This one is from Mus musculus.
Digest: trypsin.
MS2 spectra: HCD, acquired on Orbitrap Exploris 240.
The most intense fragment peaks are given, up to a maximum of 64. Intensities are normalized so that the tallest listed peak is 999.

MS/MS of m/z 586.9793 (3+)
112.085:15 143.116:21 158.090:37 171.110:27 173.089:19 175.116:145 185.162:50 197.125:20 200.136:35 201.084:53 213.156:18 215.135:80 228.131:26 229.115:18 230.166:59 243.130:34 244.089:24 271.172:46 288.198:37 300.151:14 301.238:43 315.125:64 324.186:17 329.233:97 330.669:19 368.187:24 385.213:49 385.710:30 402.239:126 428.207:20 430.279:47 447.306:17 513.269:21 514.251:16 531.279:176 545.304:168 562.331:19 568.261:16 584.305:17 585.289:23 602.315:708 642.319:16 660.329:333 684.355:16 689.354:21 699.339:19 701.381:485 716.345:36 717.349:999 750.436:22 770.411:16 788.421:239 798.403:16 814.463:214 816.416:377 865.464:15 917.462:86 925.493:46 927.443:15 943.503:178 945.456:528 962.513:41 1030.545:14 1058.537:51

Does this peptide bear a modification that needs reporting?
Yep: a TMT 6/10/11-plex tag on the N-terminus.

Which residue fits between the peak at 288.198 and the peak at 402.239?
The gap is 114.041, which matches asparagine (N), residue mass 114.043.

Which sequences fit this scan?
[TMT6plex]-VTDDGVELVAENLR, high

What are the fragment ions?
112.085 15 immonium R-17
143.116 21 int(VA-28)
158.090 37 y1-17
171.110 27 int(VA)
173.089 19 int(AE-28)
175.116 145 y1
185.162 50 int(LV-28)
197.125 20 unassigned
200.136 35 int(NL-28)
201.084 53 int(AE)
213.156 18 int(LV)
215.135 80 int(EL-28)
228.131 26 int(NL)
229.115 18 int(VE)
230.166 59 cleaved tag
243.130 34 int(EL)
244.089 24 int(EN)
271.172 46 y2-17
288.198 37 y2
300.151 14 int(VAE)
301.238 43 a1
315.125 64 int(AEN)
324.186 17 unassigned
329.233 97 b1
330.669 19 unassigned
368.187 24 unassigned
385.213 49 y3-17
385.710 30 unassigned
402.239 126 y3
428.207 20 int(AENL)
430.279 47 b2
447.306 17 unassigned
513.269 21 y4-18
514.251 16 y4-17
531.279 176 y4
545.304 168 b3
562.331 19 unassigned
568.261 16 unassigned
584.305 17 y5-18
585.289 23 y5-17
602.315 708 y5
642.319 16 b4-18
660.329 333 b4
684.355 16 y6-17
689.354 21 a5
699.339 19 b5-18
701.381 485 y6
716.345 36 unassigned
717.349 999 b5
750.436 22 unassigned
770.411 16 unassigned
788.421 239 a6
798.403 16 b6-18
814.463 214 y7
816.416 377 b6
865.464 15 unassigned
917.462 86 a7
925.493 46 y8-18
927.443 15 b7-18
943.503 178 y8
945.456 528 b7
962.513 41 unassigned
1030.545 14 a8
1058.537 51 b8

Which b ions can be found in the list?
b1, b2, b3, b4, b5, b6, b7 and b8.

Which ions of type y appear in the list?
y1, y2, y3, y4, y5, y6, y7 and y8.

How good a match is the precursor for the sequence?
Theoretical m/z 586.9860; mass error -11.4 ppm.